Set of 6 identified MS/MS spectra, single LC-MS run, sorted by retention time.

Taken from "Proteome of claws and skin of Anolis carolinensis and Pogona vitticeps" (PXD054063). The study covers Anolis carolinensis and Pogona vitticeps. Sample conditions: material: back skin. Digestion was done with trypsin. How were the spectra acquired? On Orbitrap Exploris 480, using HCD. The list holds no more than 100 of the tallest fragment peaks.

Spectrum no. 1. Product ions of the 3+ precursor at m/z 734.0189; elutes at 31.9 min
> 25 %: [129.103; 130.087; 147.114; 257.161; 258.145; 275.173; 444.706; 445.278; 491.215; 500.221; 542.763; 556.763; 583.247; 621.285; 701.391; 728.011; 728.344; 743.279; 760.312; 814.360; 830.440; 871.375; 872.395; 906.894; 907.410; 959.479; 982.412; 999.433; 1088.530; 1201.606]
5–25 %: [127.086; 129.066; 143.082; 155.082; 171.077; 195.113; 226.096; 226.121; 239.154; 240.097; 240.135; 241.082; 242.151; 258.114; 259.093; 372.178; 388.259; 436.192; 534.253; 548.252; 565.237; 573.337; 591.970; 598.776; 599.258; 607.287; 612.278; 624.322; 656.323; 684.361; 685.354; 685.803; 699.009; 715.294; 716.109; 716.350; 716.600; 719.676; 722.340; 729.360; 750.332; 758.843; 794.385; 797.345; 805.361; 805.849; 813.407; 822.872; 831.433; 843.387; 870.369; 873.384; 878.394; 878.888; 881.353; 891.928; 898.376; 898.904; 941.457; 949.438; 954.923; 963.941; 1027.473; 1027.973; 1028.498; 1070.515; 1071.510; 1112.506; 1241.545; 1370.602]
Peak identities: 129.10 [y(1)-H2O+]; 130.09 [y(1)-NH3+]; 147.11 [y(1)+]; 155.08 [a(2)+]; 241.08 [int(EE-H2O)]; 242.15 [int(QL)]; 257.16 [y(2)-H2O+]; 258.15 [y(2)-NH3+]; 259.09 [int(EE)]; 275.17 [y(2)+]; 372.18 [int(LEE)]; 388.26 [y(3)+]; 436.19 [b(7)++]; 445.28 [y(4)+]; 491.22 [b(8)-H2O++]; 500.22 [b(8)++]; 548.25 [b(9)-NH3++]; 556.76 [b(9)++]; 565.24 [b(5)-H2O+]; 573.34 [y(5)+]; 583.25 [b(5)+]; 612.28 [b(10)-H2O++]; 621.29 [b(10)++]; 656.32 [y(11)-H2O++]; 684.36 [y(6)-NH3+]; 685.80 [b(11)++]; 701.39 [y(6)+]; 728.01 [parent-H2O+++]; 728.34 [parent-NH3+++]; 743.28 [b(6)+]; 750.33 [b(12)++]; 805.36 [b(13)-H2O++]; 805.85 [b(13)-NH3++]; 813.41 [y(7)-NH3+]; 814.36 [b(13)++]; 830.44 [y(7)+]; 871.38 [b(7)+]; 878.39 [b(14)++]; 878.89 [b(14)++ iso1]; 898.38 [b(15)-NH3++]; 906.89 [b(15)++]; 941.46 [y(8)-H2O+]; 954.92 [b(16)-NH3++]; 959.48 [y(8)+]; 982.41 [b(8)-NH3+]; 999.43 [b(8)+]; 1027.47 [b(17)++]; 1027.97 [b(17)++ iso1]; 1070.52 [y(9)-H2O+]; 1071.51 [y(9)-NH3+]; 1088.53 [y(9)+]; 1112.51 [b(9)+]; 1201.61 [y(10)+]; 1241.55 [b(10)+]; 1370.60 [b(11)+]
Top hit: (-17.03)-QAEDRC(+57.02)KQLEEEQQGLQK (confidence 98%)

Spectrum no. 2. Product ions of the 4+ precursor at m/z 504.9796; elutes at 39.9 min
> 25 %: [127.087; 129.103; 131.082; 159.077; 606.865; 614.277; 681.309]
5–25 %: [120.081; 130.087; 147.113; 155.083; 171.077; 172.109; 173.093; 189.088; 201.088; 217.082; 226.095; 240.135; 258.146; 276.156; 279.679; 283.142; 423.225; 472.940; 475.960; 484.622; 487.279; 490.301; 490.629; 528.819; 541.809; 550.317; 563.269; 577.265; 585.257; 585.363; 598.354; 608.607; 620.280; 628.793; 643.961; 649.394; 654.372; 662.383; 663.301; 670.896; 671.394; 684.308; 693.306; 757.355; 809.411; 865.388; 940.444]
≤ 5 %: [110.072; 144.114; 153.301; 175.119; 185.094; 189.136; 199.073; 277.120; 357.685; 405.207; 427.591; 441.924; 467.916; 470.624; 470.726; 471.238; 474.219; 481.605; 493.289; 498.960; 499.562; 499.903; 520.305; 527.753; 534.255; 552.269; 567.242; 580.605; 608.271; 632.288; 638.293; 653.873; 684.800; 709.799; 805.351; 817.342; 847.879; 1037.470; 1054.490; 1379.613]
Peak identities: 120.08 [immonium F]; 129.10 [y(1)-H2O+]; 130.09 [y(1)-NH3+]; 131.08 [a(2)+]; 147.11 [y(1)+]; 159.08 [b(2)+]; 173.09 [int(AE-CO)]; 189.09 [int(ES-CO)]; 199.07 [int(ES-H2O)]; 201.09 [int(AE)]; 217.08 [int(ES)]; 258.15 [y(2)-H2O+]; 276.16 [y(2)+]; 277.12 [int(EF)]; 405.21 [y(6)++]; 423.23 [y(3)+]; 470.73 [y(7)++]; 474.22 [int(ESEK)]; 527.75 [y(8)++]; 534.26 [y(4)-H2O+]; 552.27 [y(4)+]; 563.27 [y(9)++]; 577.27 [y(14)+++]; 614.28 [b(6)-H2O+]; 620.28 [y(15)+++]; 628.79 [y(10)++]; 632.29 [b(6)+]; 643.96 [y(16)+++]; 663.30 [y(5)-H2O+]; 681.31 [y(5)+]; 684.31 [y(11)-H2O++]; 684.80 [y(11)-NH3++]; 693.31 [y(11)++]; 757.36 [y(12)++]; 809.41 [y(6)+]; 865.39 [y(14)++]; 940.44 [y(7)+]; 1037.47 [y(8)-NH3+]; 1054.49 [y(8)+]
Top hit: SAESEKEMANMKEEFEK (confidence 99%)

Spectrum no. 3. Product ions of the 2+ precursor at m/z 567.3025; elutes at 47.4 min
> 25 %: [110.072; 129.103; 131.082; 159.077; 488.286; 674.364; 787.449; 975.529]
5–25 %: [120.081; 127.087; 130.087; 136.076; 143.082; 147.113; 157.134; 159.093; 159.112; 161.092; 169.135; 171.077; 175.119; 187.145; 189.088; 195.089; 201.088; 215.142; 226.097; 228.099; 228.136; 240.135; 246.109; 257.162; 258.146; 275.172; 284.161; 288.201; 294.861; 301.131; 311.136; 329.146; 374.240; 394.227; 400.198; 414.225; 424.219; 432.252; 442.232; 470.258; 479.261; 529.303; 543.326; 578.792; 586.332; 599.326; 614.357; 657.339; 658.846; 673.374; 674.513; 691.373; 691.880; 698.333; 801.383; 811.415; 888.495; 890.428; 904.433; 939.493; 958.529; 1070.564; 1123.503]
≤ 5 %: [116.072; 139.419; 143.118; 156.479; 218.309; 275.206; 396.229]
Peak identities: 129.10 [y(1)-H2O+]; 130.09 [y(1)-NH3+]; 131.08 [a(2)+]; 147.11 [y(1)+]; 159.08 [b(2)+]; 159.09 [immonium W]; 161.09 [int(ST-CO)]; 171.08 [int(ST-H2O)]; 187.15 [int(TL-CO)]; 189.09 [int(ST)]; 215.14 [int(TL)]; 228.10 [b(3)-H2O+]; 228.14 [int(VQ)]; 246.11 [b(3)+]; 257.16 [y(2)-H2O+]; 258.15 [y(2)-NH3+]; 275.17 [y(2)+]; 301.13 [int(WN)]; 329.15 [b(4)-H2O+]; 374.24 [y(3)+]; 394.23 [y(6)++]; 400.20 [int(WNV)]; 442.23 [b(5)-H2O+]; 479.26 [y(8)-H2O++]; 488.29 [y(4)+]; 657.34 [y(5)-NH3+]; 674.36 [y(5)+]; 787.45 [y(6)+]; 888.50 [y(7)+]; 975.53 [y(8)+]
Top hit: SASTLWNVQK (confidence 99%)

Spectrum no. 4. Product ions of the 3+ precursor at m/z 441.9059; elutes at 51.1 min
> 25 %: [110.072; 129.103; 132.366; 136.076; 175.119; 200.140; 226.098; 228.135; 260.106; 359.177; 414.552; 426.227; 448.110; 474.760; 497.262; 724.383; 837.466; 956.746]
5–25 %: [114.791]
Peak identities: 110.07 [immonium H]; 175.12 [y(1)+]; 200.14 [a(2)+]; 228.14 [b(2)+]; 260.11 [int(MQ)]; 359.18 [b(3)+]; 426.23 [y(3)+]; 474.76 [y(8)-NH3++]; 497.26 [y(4)+]; 724.38 [y(6)+]; 837.47 [y(7)+]
Top hit: NLMQLNLAHNR (confidence 99%)

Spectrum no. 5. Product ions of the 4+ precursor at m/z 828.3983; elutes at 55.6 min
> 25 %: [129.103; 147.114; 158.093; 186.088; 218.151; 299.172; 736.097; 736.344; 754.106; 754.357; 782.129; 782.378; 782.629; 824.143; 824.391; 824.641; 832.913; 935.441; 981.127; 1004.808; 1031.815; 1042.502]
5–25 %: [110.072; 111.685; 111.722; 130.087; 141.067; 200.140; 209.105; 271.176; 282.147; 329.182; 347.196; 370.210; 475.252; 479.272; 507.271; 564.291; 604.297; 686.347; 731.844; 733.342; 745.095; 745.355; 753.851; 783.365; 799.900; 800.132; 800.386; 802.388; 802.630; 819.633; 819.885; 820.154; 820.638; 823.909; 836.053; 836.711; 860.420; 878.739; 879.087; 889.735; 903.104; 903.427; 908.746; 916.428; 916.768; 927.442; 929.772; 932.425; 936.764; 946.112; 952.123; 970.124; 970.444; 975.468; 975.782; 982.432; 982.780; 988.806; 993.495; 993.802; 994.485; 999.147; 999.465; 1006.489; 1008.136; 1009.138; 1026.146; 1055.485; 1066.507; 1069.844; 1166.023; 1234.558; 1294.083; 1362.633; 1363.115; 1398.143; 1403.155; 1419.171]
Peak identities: 110.07 [immonium H]; 129.10 [y(1)-H2O+]; 130.09 [y(1)-NH3+]; 147.11 [y(1)+]; 158.09 [a(2)+]; 186.09 [b(2)+]; 200.14 [y(2)-H2O+]; 209.11 [int(AH)]; 218.15 [y(2)+]; 271.18 [a(3)+]; 282.15 [b(3)-NH3+]; 299.17 [b(3)+]; 329.18 [y(3)-H2O+]; 347.20 [y(3)+]; 370.21 [b(4)+]; 475.25 [y(4)+]; 479.27 [a(5)+]; 507.27 [b(5)+]; 564.29 [b(6)+]; 604.30 [y(5)+]; 686.35 [b(13)++]; 733.34 [y(6)+]; 782.13 [y(26)++++]; 782.38 [y(26)++++ iso1]; 782.63 [y(26)++++ iso2]; 783.37 [y(18)+++]; 823.91 [y(13)-H2O++]; 824.14 [parent-NH3++++]; 824.39 [parent-NH3++++ iso1]; 824.64 [parent-NH3++++ iso2]; 832.91 [y(13)++]; 836.05 [y(20)+++]; 878.74 [y(21)+++]; 903.10 [b(23)+++]; 916.43 [y(22)+++]; 916.77 [y(22)+++ iso1]; 935.44 [y(23)+++]; 946.11 [b(24)+++]; 970.44 [y(15)++]; 981.13 [y(24)+++]; 988.81 [b(25)+++]; 1004.81 [y(25)+++]; 1031.82 [b(26)+++]; 1042.50 [y(26)+++]; 1055.49 [b(27)+++]; 1166.02 [y(18)-NH3++]
Top hit: NALAHGLQSARHDC(+57.02)DLLREQYEEEQEAK (confidence 99%)

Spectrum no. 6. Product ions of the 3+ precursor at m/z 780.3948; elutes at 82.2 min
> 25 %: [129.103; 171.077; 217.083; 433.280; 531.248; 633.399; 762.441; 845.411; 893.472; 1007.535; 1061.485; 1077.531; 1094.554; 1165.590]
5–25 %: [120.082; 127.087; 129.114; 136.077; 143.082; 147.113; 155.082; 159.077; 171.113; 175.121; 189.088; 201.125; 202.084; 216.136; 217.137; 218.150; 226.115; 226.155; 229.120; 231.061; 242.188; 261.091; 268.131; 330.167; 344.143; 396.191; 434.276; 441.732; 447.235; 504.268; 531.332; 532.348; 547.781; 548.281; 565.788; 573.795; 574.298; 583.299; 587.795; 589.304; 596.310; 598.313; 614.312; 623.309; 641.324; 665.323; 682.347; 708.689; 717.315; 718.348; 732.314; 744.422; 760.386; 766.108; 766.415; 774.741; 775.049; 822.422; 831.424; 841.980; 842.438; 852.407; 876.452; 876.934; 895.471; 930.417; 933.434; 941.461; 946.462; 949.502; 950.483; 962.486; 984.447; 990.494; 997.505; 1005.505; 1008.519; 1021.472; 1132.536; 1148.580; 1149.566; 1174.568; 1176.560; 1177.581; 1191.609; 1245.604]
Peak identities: 129.10 [y(1)-H2O+]; 147.11 [y(1)+]; 159.08 [int(AS)]; 189.09 [a(2)+]; 201.13 [y(2)-NH3+]; 202.08 [int(SN)]; 216.14 [int(SK)]; 217.08 [b(2)+]; 218.15 [y(2)+]; 229.12 [int(ID)]; 231.06 [int(DD)]; 242.19 [int(LK)]; 261.09 [int(ME)]; 330.17 [b(3)+]; 433.28 [y(4)+]; 504.27 [y(9)++]; 531.25 [b(9)++]; 532.35 [y(5)+]; 547.78 [y(10)++]; 574.30 [y(11)-H2O++]; 583.30 [y(11)++]; 587.80 [b(10)++]; 589.30 [b(5)+]; 614.31 [b(11)-H2O++]; 623.31 [b(11)++]; 633.40 [y(6)+]; 718.35 [b(6)+]; 744.42 [y(7)-H2O+]; 762.44 [y(7)+]; 831.42 [b(7)+]; 876.45 [y(8)-NH3+]; 893.47 [y(8)+]; 941.46 [y(17)++]; 946.46 [b(8)+]; 990.49 [y(9)-NH3+]; 1005.51 [y(18)++]; 1007.54 [y(9)+]; 1061.49 [b(9)+]; 1077.53 [y(10)-NH3+]; 1094.55 [y(10)+]; 1148.58 [y(11)-NH3+]; 1165.59 [y(11)+]; 1174.57 [b(10)+]; 1245.60 [b(11)+]
Top hit: SELKMEIDDLASNMETVSKAK (confidence 99%)